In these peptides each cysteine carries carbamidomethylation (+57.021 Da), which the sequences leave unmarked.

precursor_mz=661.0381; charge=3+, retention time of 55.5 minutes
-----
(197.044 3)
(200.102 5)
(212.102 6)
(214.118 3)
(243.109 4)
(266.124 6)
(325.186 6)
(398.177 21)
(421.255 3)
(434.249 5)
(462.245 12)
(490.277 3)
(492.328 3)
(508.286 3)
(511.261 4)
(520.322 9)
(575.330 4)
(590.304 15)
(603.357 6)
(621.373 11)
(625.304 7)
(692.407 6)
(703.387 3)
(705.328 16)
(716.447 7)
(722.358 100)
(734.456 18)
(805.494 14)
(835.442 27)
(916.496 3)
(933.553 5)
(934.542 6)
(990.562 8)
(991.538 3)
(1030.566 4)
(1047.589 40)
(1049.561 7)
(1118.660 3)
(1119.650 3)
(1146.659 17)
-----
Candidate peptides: {"LLGHVTIAQGGVLPNIHQN": "very strong"}
Modified residues: none
Calculated monoisotopic mass: 1980.0905 Da
Mass error: +1.0 ppm
Bonds covered: 13 of 18
Species: Sordaria macrospora
Precursor neutral mass: 1980.092 Da
Termini: one end was not made by the enzyme
Order taken from the database: L1-H4, H17-N19
Fragment ions:
-----
(197.044 3) = ?
(200.102 5) = int. AQ
(212.102 6) = int. PN
(214.118 3) = int. GGV
(243.109 4) = y2-H2O
(266.124 6) = int. HQ
(325.186 6) = int. LPN
(398.177 21) = y3
(421.255 3) = b4
(434.249 5) = ?
(462.245 12) = int. PNIH
(490.277 3) = ?
(492.328 3) = a5
(508.286 3) = ?
(511.261 4) = y4
(520.322 9) = b5
(575.330 4) = ?
(590.304 15) = int. PNIHQ
(603.357 6) = b6-H2O
(621.373 11) = b6
(625.304 7) = y5
(692.407 6) = ?
(703.387 3) = ?
(705.328 16) = y6-NH3
(716.447 7) = b7-H2O
(722.358 100) = y6
(734.456 18) = b7
(805.494 14) = b8
(835.442 27) = y7
(916.496 3) = ?
(933.553 5) = b9
(934.542 6) = ?
(990.562 8) = b10
(991.538 3) = y9
(1030.566 4) = b11-NH3
(1047.589 40) = b11
(1049.561 7) = ?
(1118.660 3) = a12
(1119.650 3) = ?
(1146.659 17) = b12
-----

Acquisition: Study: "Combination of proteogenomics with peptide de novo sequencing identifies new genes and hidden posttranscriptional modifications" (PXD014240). The material is from Sordaria macrospora. Conditions of this sample: strain: R19027 (wild type); genotype: wild type; genome: PRJNA391581; material: mycelium; time: 7 days; medium: BMM liquid medium; method: trypsin digestion, pH 8. The peptides result from digestion with trypsin.